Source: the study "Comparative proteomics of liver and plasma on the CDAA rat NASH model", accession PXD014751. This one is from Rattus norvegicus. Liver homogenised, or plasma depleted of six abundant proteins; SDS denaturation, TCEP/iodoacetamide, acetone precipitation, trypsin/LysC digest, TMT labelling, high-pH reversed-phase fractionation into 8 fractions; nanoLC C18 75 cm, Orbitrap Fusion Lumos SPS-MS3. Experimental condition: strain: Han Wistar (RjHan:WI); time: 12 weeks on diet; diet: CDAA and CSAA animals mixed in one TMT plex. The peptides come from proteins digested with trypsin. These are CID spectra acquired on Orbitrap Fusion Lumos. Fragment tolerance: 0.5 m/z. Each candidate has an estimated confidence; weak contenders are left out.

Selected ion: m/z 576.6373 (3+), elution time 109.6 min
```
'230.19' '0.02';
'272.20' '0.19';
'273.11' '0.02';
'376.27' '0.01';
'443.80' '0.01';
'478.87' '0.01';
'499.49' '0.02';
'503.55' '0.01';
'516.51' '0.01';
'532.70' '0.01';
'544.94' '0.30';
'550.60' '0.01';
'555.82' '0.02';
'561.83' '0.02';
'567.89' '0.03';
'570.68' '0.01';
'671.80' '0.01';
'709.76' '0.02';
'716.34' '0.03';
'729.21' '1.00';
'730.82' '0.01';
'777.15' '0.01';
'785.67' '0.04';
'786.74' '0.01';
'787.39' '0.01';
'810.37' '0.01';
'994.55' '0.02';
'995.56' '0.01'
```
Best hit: unidentified